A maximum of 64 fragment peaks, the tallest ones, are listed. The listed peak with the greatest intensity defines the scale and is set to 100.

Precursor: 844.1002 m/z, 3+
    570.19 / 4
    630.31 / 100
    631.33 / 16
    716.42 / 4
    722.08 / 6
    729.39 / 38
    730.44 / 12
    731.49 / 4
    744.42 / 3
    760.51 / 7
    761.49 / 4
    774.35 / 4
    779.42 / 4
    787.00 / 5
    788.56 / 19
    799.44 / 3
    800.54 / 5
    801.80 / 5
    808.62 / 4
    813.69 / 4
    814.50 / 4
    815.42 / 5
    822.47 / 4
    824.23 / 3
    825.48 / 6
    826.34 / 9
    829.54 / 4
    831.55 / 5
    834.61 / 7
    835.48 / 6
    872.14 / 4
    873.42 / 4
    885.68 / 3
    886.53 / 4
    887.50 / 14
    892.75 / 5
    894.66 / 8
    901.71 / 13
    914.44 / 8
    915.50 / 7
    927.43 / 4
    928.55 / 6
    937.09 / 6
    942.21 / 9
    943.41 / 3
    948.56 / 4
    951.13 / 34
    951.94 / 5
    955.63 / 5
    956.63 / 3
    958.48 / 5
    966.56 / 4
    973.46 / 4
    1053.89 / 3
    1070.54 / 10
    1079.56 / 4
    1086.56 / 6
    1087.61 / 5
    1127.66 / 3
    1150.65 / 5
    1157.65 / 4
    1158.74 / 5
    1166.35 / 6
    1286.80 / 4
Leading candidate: AKPYDGDLLLAEC[+71.0371]DILVPAASER
ID confidence: leaning, 70%
Observed mass: 2529.279 Da
Interpreted peaks: [(630.31, "y6+"), (729.39, "y7+"), (955.63, "y9+"), (1070.54, "y10+"), (973.46, "b9+"), (1086.56, "b10+"), (1157.65, "b11+"), (1286.80, "b12+"), (788.56, "b14++"), (901.71, "b16++"), (951.13, "b17++"), (942.21, "b17-H2O++"), (631.33, "y6+ isotope"), (730.44, "y7+ isotope"), (956.63, "y9+ isotope"), (1087.61, "b10+ isotope")]

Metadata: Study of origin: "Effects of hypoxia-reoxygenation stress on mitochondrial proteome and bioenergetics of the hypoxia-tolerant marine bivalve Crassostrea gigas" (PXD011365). In terms of species, the sample is from Magallana gigas. Conditions of this sample: material: gill mitochondria; extract: phosphoprotein-enriched mitochondrial proteins. Cleavage enzyme: trypsin. Precursors were fragmented using CID. MS2 resolution: low (0.5 m/z tolerance).